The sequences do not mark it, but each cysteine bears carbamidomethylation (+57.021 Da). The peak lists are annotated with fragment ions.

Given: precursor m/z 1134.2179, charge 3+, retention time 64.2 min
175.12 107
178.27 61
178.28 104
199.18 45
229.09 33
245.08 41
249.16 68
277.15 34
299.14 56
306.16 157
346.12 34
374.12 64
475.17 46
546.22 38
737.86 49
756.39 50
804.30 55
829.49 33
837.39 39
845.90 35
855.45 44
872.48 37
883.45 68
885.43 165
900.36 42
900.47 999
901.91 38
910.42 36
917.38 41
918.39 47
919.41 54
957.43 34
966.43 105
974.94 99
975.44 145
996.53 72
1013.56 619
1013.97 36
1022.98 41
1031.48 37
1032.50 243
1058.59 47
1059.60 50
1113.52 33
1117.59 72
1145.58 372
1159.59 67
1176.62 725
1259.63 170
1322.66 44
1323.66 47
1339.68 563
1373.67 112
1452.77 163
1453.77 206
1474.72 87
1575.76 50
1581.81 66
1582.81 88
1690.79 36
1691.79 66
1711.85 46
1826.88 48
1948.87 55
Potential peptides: no peptide assigned
Precursor neutral mass: 3399.632 Da

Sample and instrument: Sampled organism(s): Saccharomyces cerevisiae. Crosslinking mass spectrometry was used to check the 3D organisation of the phosphorylated MCM2-7 double hexamer bound to Sld3-Sld7, especially the flexible Sld3/7 regions, in support of cryo-EM models. A single BS3-crosslinked preparation was digested and fractionated by size exclusion chromatography, and each fraction was analysed by LC-MS/MS, with some fractions injected twice. Conditions of this sample: run type: fraction series; material: purified MCM2-7 double hexamer-Sld3/Sld7 protein complex; treatment: BS3 crosslinking; dose: 5 mM BS3; extract: tryptic peptides, size exclusion enriched crosslinked peptides; fraction: SEC fraction 6. Digestion was done with trypsin. Measurements were performed with Orbitrap Fusion Lumos as the instrument.